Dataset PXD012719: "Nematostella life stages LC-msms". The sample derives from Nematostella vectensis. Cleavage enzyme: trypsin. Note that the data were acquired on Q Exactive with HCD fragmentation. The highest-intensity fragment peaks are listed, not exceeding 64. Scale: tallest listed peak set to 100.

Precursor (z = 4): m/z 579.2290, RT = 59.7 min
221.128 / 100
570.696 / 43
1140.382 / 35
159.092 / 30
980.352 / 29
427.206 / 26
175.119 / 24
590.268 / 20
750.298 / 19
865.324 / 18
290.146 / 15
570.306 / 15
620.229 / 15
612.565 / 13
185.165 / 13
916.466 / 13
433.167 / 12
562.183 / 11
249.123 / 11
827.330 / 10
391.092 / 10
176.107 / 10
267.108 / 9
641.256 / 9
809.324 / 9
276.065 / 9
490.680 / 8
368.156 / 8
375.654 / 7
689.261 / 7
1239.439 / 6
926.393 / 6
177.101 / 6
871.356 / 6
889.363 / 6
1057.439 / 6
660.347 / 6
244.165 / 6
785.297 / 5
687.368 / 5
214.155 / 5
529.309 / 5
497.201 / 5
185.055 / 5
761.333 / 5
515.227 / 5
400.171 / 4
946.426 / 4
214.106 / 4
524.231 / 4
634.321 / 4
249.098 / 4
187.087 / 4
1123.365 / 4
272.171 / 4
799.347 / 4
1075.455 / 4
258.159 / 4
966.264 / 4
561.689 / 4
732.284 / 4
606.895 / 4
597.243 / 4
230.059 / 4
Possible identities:
1. TFTEHEGSWVC[Carbamidomethyl]DDC[Carbamidomethyl]YHDR	secure
Modifications: carbamidomethylation on C11 and carbamidomethylation on C14
Chemical formula: C97H132N28O35S2
Precursor error: +0.8 ppm
Bonds covered: 13 of 17
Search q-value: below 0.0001
Protein match: LIM zinc-binding domain-containing protein (NEMVEDRAFT_v1g127058, A7SQ31)
Position in protein: 87-104
Taxon: Nematostella vectensis
Fragment assignments: a2 221.128, y8 2+ 570.696, y8 1140.382, immonium W 159.092, y7 980.352, y3 427.206, y1 175.119, y4 590.268, y5 750.298, y6 865.324, y2 290.146, y9 2+ 620.229, y14 3+ 612.565, y6 2+ 433.167, y8-NH3 2+ 562.183, b2 249.123, internal-C[Carbamidomethyl]DD 391.092, internal-EH 267.108, internal-C[Carbamidomethyl]D 276.065, y7 2+ 490.680, internal-TEH 368.156, y5 2+ 375.654, y16 3+ 689.261, y9 1239.439, b8-H2O 871.356, b8 889.363, b9-H2O 1057.439, y12 2+ 785.297, internal-TEHE 497.201, internal-FTEH 515.227, y3 2+ 214.106, internal-EH-H2O 249.098, y8-NH3 1123.365, b9 1075.455, y8-H2O 2+ 561.689, y5-H2O 732.284